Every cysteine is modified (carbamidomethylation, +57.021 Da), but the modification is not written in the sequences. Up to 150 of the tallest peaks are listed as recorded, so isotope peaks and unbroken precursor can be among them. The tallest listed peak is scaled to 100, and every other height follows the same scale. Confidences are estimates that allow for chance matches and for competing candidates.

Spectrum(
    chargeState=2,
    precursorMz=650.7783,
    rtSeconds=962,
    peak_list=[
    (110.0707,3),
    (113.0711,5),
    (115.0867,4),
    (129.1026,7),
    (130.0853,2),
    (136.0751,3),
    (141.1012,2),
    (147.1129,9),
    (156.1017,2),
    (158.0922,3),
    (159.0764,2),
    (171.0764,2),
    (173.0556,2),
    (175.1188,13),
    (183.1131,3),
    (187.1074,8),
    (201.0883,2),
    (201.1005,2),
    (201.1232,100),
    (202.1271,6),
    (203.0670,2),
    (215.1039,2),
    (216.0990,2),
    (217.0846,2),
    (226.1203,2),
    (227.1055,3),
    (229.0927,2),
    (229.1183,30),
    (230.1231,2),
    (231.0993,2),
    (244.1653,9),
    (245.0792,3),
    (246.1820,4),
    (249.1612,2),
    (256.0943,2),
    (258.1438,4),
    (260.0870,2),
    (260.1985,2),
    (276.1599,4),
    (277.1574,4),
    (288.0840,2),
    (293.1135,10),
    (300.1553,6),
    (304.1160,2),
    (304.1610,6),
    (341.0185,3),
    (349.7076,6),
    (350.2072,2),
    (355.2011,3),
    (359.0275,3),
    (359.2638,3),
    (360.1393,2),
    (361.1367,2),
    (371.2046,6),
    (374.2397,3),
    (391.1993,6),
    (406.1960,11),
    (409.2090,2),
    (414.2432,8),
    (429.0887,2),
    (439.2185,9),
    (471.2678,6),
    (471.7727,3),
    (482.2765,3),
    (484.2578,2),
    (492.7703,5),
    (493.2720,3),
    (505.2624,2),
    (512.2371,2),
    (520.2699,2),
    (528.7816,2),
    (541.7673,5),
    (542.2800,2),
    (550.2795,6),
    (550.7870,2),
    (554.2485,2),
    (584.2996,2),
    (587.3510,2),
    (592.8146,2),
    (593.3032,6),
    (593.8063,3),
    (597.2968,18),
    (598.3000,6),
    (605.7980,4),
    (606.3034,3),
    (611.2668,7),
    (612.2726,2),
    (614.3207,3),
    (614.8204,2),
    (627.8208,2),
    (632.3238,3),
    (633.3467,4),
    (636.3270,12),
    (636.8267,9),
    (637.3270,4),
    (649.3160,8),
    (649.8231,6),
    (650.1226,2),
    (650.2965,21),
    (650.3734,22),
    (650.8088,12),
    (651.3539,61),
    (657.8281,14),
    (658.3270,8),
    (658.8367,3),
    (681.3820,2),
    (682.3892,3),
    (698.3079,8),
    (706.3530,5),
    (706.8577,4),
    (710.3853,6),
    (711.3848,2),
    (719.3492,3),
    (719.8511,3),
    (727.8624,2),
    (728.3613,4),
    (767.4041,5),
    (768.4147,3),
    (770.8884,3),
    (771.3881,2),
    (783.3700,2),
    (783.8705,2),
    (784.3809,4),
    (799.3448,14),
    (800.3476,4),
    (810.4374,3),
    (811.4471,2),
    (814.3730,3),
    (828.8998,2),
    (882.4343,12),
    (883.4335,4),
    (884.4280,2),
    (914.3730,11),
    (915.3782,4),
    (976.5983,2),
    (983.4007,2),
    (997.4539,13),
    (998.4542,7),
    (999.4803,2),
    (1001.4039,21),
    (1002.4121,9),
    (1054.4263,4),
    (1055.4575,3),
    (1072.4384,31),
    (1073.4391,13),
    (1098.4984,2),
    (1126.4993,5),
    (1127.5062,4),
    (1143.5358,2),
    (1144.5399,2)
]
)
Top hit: DIASDTSGDYEK
Probability: 99%
Calculated monoisotopic mass: 1299.5467 Da
Cleavages seen: 8 of 11
Precursor neutral mass: 1299.542 Da
Residues whose order the peaks leave open: D1-I2, T6-S7, Y10-E11
Labelled peaks:
201.1232: a_2
1072.4384: y_10
229.1183: b_2
1001.4039: y_9
799.3448: y_7
1073.4391: y_10 isotope
914.3730: y_8
293.1135: internal YE
439.2185: y_3
147.1129: y_1
1002.4121: y_9 isotope
129.1026: y_1-H2O
611.2668: y_5
300.1553: b_3
202.1271: a_2 isotope
800.3476: y_7 isotope
1054.4263: y_10-H2O
258.1438: y_2-H2O
915.3782: y_8 isotope
136.0751: imm Y
554.2485: y_4
612.2726: y_5 isotope
230.1231: b_2 isotope
159.0764: internal AS
983.4007: y_9-H2O
304.1160: internal SDT
260.0870: internal SGD
173.0556: internal GD
130.0853: y_1-NH3
361.1367: internal DTSG
203.0670: internal SD

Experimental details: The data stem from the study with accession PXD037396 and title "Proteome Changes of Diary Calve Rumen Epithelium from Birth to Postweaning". The analysed material came from Bos taurus. Sample details: strain: Holstein; material: rumen epithelium. Proteolytic enzyme: trypsin. Instrument: Q Exactive HF (fragmentation by HCD).